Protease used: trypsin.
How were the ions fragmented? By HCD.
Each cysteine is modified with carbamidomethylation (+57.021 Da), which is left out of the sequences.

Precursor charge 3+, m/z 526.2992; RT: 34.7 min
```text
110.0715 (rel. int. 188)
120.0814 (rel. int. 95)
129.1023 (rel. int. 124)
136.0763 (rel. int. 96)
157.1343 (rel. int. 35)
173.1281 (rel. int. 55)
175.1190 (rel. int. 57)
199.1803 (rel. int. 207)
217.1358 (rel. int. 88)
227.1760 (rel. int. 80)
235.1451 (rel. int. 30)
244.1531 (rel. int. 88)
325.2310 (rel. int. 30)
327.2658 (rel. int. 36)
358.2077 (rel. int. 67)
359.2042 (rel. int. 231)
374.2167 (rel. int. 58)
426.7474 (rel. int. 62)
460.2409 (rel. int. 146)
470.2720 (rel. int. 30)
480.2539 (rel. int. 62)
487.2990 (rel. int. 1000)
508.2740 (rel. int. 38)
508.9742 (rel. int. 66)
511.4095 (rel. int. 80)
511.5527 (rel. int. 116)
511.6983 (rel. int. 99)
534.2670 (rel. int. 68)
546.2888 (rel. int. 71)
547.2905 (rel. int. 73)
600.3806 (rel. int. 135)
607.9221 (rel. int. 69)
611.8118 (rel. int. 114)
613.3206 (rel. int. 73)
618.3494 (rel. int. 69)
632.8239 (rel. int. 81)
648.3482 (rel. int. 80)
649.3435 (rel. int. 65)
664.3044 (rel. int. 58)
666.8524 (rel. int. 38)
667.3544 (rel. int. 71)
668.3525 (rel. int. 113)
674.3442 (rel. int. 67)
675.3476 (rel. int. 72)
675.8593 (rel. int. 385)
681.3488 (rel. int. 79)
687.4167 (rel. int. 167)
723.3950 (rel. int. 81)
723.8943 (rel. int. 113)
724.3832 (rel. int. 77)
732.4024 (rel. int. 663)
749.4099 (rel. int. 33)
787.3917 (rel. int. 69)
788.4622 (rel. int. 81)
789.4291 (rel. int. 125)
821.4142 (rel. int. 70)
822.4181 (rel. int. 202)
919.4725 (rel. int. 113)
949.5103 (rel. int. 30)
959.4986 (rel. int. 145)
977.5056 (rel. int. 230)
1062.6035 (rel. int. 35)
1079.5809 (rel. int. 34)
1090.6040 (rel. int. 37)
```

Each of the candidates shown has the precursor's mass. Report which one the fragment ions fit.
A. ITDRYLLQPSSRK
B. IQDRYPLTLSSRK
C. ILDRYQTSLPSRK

The answer is C. A count of matched b and y ions gives 1 for A, 1 for B and 12 for C.

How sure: 99%
Annotated peaks: 129.1023 = y1-H2O; 136.0763 = immonium Y; 199.1803 = a2; 227.1760 = b2; 235.1451 = y4-H2O²⁺; 244.1531 = y4²⁺; 470.2720 = y4-NH3; 480.2539 = b8-H2O²⁺; 487.2990 = y4; 600.3806 = y5; 618.3494 = y10²⁺; 666.8524 = y11-H2O²⁺; 667.3544 = y11-NH3²⁺; 675.8593 = y11²⁺; 687.4167 = y6; 723.3950 = y12-H2O²⁺; 723.8943 = y12-NH3²⁺; 732.4024 = y12²⁺; 788.4622 = y7; 789.4291 = b6; 949.5103 = a8; 959.4986 = b8-H2O; 977.5056 = b8; 1079.5809 = y9